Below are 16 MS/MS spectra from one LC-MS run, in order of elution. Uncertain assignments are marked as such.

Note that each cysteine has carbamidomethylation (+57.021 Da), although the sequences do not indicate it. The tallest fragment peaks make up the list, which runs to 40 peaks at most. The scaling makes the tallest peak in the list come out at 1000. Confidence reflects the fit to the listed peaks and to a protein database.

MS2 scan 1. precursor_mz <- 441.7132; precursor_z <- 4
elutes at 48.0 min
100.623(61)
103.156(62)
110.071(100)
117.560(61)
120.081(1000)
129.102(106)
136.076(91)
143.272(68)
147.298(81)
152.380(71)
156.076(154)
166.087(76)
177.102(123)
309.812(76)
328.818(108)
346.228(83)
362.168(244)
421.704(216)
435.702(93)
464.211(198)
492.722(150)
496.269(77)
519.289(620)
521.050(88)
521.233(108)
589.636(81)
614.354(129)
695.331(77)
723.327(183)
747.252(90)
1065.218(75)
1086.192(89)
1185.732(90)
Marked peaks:
* 519.289 = y5
* 723.327 = b9
* 362.168 = b9++
* 435.702 = b10++
* 464.211 = b11++
* 309.812 = b11+++
* 492.722 = b12++
* 328.818 = b12+++
* 521.233 = b13++
* 695.331 = a9
* 110.071 = H immonium
* 120.081 = F immonium
Interpretation: SRHGGGGGGFGGGGFGSRSL, highly likely

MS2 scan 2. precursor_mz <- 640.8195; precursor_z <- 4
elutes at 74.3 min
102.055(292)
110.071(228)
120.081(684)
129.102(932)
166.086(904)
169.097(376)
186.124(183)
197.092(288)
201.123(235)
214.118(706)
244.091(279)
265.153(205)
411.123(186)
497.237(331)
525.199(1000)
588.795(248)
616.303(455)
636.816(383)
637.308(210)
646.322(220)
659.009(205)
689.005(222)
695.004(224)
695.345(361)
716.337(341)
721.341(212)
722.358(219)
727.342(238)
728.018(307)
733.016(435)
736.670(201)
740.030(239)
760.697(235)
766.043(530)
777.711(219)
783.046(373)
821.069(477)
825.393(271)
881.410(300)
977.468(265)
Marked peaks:
* 166.086 = y1
* 265.153 = y2
* 881.410 = y8
* 740.030 = y19+++
* 783.046 = y20+++
* 821.069 = y21+++
* 214.118 = b2
* 497.237 = b8++
* 766.043 = b20+++
* 197.092 = b2-NH3
* 186.124 = a2
* 102.055 = E immonium
* 110.071 = H immonium
* 120.081 = F immonium
Interpretation: VNEEDHLRVISMQKGGNMKEVF, highly likely

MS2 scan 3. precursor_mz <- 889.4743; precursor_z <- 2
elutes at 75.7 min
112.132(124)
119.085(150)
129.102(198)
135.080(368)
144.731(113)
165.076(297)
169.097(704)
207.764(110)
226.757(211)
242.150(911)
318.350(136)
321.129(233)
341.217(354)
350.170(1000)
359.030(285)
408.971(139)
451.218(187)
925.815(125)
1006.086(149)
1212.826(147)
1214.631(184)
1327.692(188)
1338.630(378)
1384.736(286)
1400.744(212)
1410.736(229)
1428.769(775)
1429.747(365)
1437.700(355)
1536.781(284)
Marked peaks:
* 350.170 = y3
* 451.218 = y4
* 1338.630 = y12
* 1437.700 = y13
* 1536.781 = y14
* 242.150 = b2
* 341.217 = b3
* 1214.631 = b11
* 1428.769 = b13
* 1410.736 = b13-H2O
* 169.097 = PA internal
Interpretation: IQVVTTEGRTELTPAY, highly likely

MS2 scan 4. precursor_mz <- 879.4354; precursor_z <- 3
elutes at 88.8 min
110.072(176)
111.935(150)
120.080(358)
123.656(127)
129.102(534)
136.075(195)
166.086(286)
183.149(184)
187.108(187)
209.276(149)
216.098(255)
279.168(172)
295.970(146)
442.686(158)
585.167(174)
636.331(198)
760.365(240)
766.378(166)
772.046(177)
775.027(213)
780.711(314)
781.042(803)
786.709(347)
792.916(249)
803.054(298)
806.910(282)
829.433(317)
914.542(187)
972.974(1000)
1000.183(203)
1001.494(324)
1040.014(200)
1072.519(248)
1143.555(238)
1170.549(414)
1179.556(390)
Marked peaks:
* 166.086 = y1
* 279.168 = y2
* 829.433 = b7
* 1001.494 = b9
* 1072.519 = b10
* 1143.555 = b11
* 636.331 = b12++
* 806.910 = b15++
* 972.974 = b18++
* 1179.556 = b22++
* 1170.549 = b22-H2O++
* 216.098 = TN internal
* 120.080 = F immonium
Interpretation: TDTERLIGDAAKNQVAM(+15.99)NPTNTIF, highly likely

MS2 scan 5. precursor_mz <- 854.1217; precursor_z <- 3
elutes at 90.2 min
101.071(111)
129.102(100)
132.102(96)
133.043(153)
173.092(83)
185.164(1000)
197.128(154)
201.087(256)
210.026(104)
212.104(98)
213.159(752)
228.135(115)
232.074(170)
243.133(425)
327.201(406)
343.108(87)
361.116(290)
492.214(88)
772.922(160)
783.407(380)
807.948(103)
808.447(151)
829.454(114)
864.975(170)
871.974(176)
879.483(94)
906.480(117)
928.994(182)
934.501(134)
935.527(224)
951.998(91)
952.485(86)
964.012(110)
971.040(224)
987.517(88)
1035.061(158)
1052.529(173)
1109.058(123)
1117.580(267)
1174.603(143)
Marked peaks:
* 132.102 = y1
* 492.214 = y4
* 1117.580 = y23++
* 1174.603 = y24++
* 783.407 = y24+++
* 213.159 = b2
* 327.201 = b3
* 935.527 = b20++
* 971.040 = b21++
* 243.133 = y2-H2O
* 1109.058 = y23-NH3++
* 185.164 = a2
* 173.092 = AT internal
* 201.087 = AE internal
* 212.104 = NP internal
* 228.135 = IN internal
* 232.074 = CA internal
* 343.108 = CAE-H2O internal
* 361.116 = CAE internal
* 101.071 = Q immonium
* 133.043 = C(cam) immonium
Interpretation: VINPSGGLISKGHPLGATGLAQCAEL, about even

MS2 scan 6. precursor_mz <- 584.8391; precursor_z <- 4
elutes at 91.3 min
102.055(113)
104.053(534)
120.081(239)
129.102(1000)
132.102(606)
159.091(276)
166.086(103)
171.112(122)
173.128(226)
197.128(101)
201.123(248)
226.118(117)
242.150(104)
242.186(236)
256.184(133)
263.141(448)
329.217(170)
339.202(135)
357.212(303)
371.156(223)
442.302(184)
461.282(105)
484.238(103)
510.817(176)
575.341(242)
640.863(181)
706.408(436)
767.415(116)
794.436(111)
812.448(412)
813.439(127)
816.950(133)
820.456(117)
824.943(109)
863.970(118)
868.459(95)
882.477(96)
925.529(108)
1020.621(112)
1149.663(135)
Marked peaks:
* 132.102 = y1
* 263.141 = y2
* 706.408 = y13++
* 820.456 = y15++
* 863.970 = y16++
* 242.186 = b2
* 329.217 = b3
* 442.302 = b4
* 812.448 = b8
* 925.529 = b9
* 794.436 = b8-H2O
* 171.112 = VA internal
* 173.128 = SI-CO internal
* 201.123 = SI internal
* 226.118 = PQ internal
* 242.150 = VAA internal
* 339.202 = LPQ internal
* 371.156 = PASD internal
* 484.238 = PASDL internal
* 102.055 = E immonium
* 104.053 = M immonium
Interpretation: IKSIPASDLPQVRAKVAAVEML, highly likely

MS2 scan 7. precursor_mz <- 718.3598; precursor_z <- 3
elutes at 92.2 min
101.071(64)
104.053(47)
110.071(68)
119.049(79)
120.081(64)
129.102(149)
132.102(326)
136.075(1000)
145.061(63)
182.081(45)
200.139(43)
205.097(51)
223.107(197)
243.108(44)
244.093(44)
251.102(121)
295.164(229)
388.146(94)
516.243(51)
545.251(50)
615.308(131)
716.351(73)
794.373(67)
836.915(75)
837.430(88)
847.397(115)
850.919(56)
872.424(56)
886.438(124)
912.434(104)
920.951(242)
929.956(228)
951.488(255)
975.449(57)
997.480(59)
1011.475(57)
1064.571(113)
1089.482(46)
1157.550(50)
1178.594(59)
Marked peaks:
* 132.102 = y1
* 295.164 = y2
* 837.430 = y7
* 951.488 = y8
* 1064.571 = y9
* 1178.594 = y10
* 145.061 = b2
* 388.146 = b4
* 516.243 = b5
* 615.308 = b6
* 716.351 = b7
* 847.397 = b8
* 975.449 = b9
* 1089.482 = b10
* 545.251 = b10++
* 794.373 = b14++
* 850.919 = b15++
* 886.438 = b16++
* 929.956 = b17++
* 1011.475 = b18++
* 920.951 = b17-H2O++
* 223.107 = SY-CO internal
* 243.108 = QN internal
* 244.093 = NE internal
* 251.102 = SY internal
* 101.071 = Q immonium
* 104.053 = M immonium
* 136.075 = Y immonium
Interpretation: SGNEKVTMQNLNDRLASYL, almost certain

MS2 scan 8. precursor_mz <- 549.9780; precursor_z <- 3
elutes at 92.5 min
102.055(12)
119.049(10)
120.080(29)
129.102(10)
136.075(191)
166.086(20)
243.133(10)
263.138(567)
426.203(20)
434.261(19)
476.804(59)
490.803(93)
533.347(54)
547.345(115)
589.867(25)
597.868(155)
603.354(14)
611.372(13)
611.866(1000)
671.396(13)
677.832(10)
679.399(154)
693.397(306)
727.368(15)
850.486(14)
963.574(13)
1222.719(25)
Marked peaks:
* 166.086 = y1
* 263.138 = y2
* 426.203 = y3
* 434.261 = b8++
* 490.803 = b9++
* 547.345 = b10++
* 1222.719 = b11
* 611.866 = b11++
* 693.397 = b12++
* 120.080 = b2-NH3++
* 850.486 = b8-NH3
* 963.574 = b9-NH3
* 603.354 = b11-NH3++
* 243.133 = IE internal
* 102.055 = E immonium
* 136.075 = Y immonium
Interpretation: RVRVPTTGIIEYPF, highly likely

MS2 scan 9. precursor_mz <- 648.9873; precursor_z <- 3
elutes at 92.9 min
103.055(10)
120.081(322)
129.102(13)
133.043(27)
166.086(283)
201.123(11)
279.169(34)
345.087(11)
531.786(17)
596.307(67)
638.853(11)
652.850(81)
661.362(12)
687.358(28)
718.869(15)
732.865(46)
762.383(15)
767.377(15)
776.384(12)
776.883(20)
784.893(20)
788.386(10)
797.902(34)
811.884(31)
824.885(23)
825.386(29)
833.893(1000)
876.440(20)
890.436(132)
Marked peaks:
* 166.086 = y1
* 279.169 = y2
* 531.786 = b9++
* 596.307 = b10++
* 652.850 = b11++
* 732.865 = b12++
* 776.384 = b13++
* 833.893 = b14++
* 890.436 = b15++
* 767.377 = b13-H2O++
* 824.885 = b14-H2O++
* 825.386 = b14-NH3++
* 201.123 = SI internal
* 120.081 = F immonium
* 133.043 = C(cam) immonium
* 776.883 = b13++ 13C
Interpretation: TSITRARFEELCSDLF, highly likely

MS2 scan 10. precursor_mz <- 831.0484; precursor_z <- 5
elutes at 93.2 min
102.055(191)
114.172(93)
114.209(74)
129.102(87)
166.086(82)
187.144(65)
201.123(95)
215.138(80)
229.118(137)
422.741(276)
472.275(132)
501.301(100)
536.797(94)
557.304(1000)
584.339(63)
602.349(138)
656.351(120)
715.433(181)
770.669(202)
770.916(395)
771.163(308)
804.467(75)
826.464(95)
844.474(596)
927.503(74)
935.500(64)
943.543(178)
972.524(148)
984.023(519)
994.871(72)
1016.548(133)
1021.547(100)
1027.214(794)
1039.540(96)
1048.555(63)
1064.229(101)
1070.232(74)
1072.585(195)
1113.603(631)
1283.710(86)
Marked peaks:
* 166.086 = y1
* 804.467 = y6
* 1016.548 = y8
* 1113.603 = y9
* 557.304 = y9++
* 1283.710 = y11
* 994.871 = y26+++
* 1027.214 = y27+++
* 1070.232 = y28+++
* 501.301 = b5
* 602.349 = b6
* 715.433 = b7
* 844.474 = b8
* 422.741 = b8++
* 943.543 = b9
* 472.275 = b9++
* 1072.585 = b10
* 536.797 = b10++
* 584.339 = b6-H2O
* 826.464 = b8-H2O
* 187.144 = TI-CO internal
* 201.123 = EV-CO internal
* 215.138 = TI internal
* 229.118 = EV internal
* 102.055 = E immonium
Interpretation: TGKTITLEVEPSDTIENVKAKIQDKEGIPPDQQRLIF, highly likely

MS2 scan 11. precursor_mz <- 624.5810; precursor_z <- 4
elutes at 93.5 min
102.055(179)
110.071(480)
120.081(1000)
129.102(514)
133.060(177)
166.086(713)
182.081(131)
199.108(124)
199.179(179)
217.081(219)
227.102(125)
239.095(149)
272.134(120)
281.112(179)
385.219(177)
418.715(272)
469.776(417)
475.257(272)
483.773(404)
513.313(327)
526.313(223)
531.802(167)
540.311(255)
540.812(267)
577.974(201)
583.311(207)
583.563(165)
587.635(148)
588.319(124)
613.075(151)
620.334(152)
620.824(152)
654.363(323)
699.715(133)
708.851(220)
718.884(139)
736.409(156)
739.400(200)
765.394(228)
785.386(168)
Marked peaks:
* 166.086 = y1
* 281.112 = y2
* 708.851 = y12++
* 765.394 = y13++
* 272.134 = b2
* 385.219 = b3
* 513.313 = b4
* 739.400 = b6
* 483.773 = b8++
* 540.311 = b9++
* 654.363 = b11++
* 718.884 = b12++
* 418.715 = b7-NH3++
* 475.257 = b8-NH3++
* 531.802 = b9-NH3++
* 199.108 = PE-CO internal
* 217.081 = TD internal
* 227.102 = PE internal
* 102.055 = E immonium
* 110.071 = H immonium
* 120.081 = F immonium
* 540.812 = b9++ 13C
Interpretation: RDLKPENILLDEEGHIKITDF, about even or RDLKPENILLDEEGHIKLTDF, about even
These differ only by I and L, which have the same mass.

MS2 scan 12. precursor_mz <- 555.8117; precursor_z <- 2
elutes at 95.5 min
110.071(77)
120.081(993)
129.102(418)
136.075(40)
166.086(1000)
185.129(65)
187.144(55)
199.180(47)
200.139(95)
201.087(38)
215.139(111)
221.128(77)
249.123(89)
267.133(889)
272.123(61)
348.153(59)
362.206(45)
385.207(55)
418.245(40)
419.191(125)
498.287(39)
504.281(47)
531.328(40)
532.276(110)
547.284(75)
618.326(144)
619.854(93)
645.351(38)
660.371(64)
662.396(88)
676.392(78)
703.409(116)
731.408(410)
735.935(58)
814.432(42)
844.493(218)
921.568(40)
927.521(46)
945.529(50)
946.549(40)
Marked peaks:
* 166.086 = y1
* 267.133 = y2
* 200.139 = b2
* 418.245 = b4
* 547.284 = b5
* 618.326 = b6
* 731.408 = b7
* 844.493 = b8
* 945.529 = b9
* 249.123 = y2-H2O
* 362.206 = y3-H2O
* 927.521 = b9-H2O
* 703.409 = a7
* 185.129 = AL internal
* 187.144 = IT-CO internal
* 201.087 = AE internal
* 215.139 = IT internal
* 272.123 = AEA internal
* 348.153 = FAE internal
* 385.207 = AEAL internal
* 419.191 = FAEA internal
* 120.081 = F immonium
Interpretation: AKFAEALITF, almost certain

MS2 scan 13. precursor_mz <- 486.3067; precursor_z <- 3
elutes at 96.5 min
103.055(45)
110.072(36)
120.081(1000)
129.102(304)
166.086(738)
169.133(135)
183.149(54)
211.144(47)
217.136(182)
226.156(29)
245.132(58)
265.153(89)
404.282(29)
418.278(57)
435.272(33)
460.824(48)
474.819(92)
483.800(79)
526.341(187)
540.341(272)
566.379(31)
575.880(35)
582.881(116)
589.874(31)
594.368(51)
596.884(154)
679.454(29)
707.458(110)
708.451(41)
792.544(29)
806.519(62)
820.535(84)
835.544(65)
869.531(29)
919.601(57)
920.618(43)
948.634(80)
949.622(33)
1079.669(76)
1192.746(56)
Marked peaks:
* 166.086 = y1
* 265.153 = y2
* 245.132 = b2
* 869.531 = b7
* 435.272 = b7++
* 483.800 = b8++
* 1079.669 = b9
* 540.341 = b9++
* 1192.746 = b10
* 596.884 = b10++
* 217.136 = a2
* 183.149 = PI-CO internal
* 211.144 = PI internal
* 120.081 = F immonium
Interpretation: LMKLINRPIIVF, almost certain

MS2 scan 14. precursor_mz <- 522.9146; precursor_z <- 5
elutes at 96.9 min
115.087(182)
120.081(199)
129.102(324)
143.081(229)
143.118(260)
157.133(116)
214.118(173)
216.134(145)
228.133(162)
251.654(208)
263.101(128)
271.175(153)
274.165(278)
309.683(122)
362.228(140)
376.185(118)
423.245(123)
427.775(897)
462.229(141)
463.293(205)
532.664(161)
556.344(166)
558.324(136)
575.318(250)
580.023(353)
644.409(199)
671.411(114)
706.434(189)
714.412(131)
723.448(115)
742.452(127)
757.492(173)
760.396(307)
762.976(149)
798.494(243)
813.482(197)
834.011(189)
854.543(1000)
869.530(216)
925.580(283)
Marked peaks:
* 644.409 = y5
* 757.492 = y6
* 854.543 = y7
* 427.775 = y7++
* 925.580 = y8
* 463.293 = y8++
* 706.434 = y13++
* 762.976 = y14++
* 798.494 = y15++
* 532.664 = y15+++
* 834.011 = y16++
* 556.344 = y16+++
* 869.530 = y17++
* 580.023 = y17+++
* 462.229 = b4
* 575.318 = b5
* 760.396 = b8
* 115.087 = AA-CO internal
* 143.081 = AA internal
* 214.118 = AAA internal
* 216.134 = SK internal
* 228.133 = GGI internal
* 263.101 = DF internal
* 376.185 = DFL internal
* 723.448 = PIERVK internal
* 120.081 = F immonium
Interpretation: AKDFLAGGIAAAISKTAVAPIERVKL, highly likely

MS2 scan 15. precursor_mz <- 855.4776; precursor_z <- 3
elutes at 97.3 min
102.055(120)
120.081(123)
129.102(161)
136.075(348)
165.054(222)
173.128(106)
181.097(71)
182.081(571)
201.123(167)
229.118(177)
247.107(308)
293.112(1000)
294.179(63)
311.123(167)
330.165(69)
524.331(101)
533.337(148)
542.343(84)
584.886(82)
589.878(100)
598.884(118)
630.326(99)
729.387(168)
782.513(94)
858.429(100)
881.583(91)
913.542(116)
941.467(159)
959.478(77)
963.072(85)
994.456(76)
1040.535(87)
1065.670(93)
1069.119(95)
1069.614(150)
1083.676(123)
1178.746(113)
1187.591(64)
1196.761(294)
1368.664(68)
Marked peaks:
* 182.081 = y1
* 311.123 = y2
* 1368.664 = y12
* 782.513 = b7
* 881.583 = b8
* 1083.676 = b10
* 542.343 = b10++
* 1196.761 = b11
* 598.884 = b11++
* 913.542 = b17++
* 963.072 = b18++
* 293.112 = y2-H2O
* 1065.670 = b10-H2O
* 533.337 = b10-H2O++
* 1178.746 = b11-H2O
* 589.878 = b11-H2O++
* 1069.119 = b20-H2O++
* 1069.614 = b20-NH3++
* 173.128 = VT-CO internal
* 201.123 = VT internal
* 229.118 = VE internal
* 330.165 = VET internal
* 630.326 = PTIGFN internal
* 102.055 = E immonium
* 120.081 = F immonium
* 136.075 = Y immonium
Interpretation: KLKLGEIVTTIPTIGFNVETVEY, highly likely

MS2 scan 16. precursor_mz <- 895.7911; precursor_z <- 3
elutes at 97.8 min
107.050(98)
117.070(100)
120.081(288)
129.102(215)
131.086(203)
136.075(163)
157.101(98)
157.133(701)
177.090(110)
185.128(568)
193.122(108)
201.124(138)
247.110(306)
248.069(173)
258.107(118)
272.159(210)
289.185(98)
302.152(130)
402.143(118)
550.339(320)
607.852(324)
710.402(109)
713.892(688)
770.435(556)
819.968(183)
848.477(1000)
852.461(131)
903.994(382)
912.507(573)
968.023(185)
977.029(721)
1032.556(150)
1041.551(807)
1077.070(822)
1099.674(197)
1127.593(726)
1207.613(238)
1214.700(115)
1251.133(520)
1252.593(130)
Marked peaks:
* 1099.674 = y9
* 550.339 = y9++
* 1214.700 = y10
* 607.852 = y10++
* 713.892 = y12++
* 770.435 = y13++
* 819.968 = y14++
* 848.477 = y15++
* 912.507 = y16++
* 977.029 = y17++
* 1041.551 = y18++
* 1077.070 = y19++
* 1127.593 = y20++
* 1207.613 = y21++
* 1251.133 = y22++
* 185.128 = b2
* 272.159 = b3
* 903.994 = y16-NH3++
* 968.023 = y17-H2O++
* 157.133 = a2
* 201.124 = LS internal
* 248.069 = SC internal
* 258.107 = EQ internal
Interpretation: ALSCTAEEQGVLPDDLSGVIRRLW, almost certain

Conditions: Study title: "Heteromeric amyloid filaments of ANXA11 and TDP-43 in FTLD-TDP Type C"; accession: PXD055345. The sample derives from Homo sapiens. The digestion used chymotrypsin. The spectra come from Q Exactive Plus, and fragmentation was by HCD.